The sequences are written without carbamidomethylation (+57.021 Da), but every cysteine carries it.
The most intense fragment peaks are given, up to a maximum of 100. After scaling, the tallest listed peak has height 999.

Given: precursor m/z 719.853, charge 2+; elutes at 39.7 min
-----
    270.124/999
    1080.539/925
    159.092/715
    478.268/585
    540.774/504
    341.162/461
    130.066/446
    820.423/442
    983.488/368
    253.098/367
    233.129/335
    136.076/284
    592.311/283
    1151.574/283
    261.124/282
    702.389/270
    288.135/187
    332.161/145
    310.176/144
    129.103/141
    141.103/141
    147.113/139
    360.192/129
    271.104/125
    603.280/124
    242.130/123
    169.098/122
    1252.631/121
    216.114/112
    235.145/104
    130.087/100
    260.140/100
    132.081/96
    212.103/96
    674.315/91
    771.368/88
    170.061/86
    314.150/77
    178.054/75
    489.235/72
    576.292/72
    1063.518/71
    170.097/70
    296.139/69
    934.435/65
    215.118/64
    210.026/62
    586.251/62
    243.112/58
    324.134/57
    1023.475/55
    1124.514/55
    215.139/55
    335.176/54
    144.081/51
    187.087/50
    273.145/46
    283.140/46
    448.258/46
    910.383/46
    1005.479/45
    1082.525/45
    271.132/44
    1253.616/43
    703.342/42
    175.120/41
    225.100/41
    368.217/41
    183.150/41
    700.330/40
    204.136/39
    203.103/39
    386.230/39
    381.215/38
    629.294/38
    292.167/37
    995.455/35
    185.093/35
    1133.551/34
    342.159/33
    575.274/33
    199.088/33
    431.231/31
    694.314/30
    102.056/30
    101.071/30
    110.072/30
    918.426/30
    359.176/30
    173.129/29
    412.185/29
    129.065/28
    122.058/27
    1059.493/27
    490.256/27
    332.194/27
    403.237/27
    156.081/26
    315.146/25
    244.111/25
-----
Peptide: WTAPYVENPAYK, 0.99
Mods: none
Chemical formula: C69H95N15O19
Theoretical neutral mass: 1437.6929 Da
Matched intensity: 68%
Cleavages seen: 10 of 11
Protein's organism: Gibberella zeae
Interpreted peaks:
- 147.113: y1
- 310.176: y2
- 381.215: y3
- 478.268: y4
- 592.311: y5
- 820.423: y7
- 983.488: y8
- 1080.539: y9
- 540.774: y9²⁺
- 1151.574: y10
- 576.292: y10²⁺
- 1252.631: y11
- 288.135: b2
- 359.176: b3
- 129.103: y1-H2O
- 130.087: y1-NH3
- 292.167: y2-H2O
- 703.342: y6-H2O
- 1063.518: y9-NH3
- 270.124: b2-H2O
- 341.162: b3-H2O
- 260.140: a2
- 141.103: internal AP-CO
- 169.098: internal AP
- 212.103: internal NP
- 233.129: internal PY-CO
- 261.124: internal PY
- 283.140: internal NPA
- 332.161: internal APY
- 360.192: internal PYV
- 412.185: internal ENPA
- 431.231: internal APYV
- 489.235: internal PYVE
- 603.280: internal PYVEN
- 700.330: internal PYVENP
- 102.056: E immonium
- 136.076: Y immonium
- 159.092: W immonium

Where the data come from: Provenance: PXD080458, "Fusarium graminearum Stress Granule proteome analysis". Organism(s): Fusarium graminearum. Experimental condition: extract: stress granule-enriched fraction. Proteolytic enzyme: trypsin. Run on Q Exactive.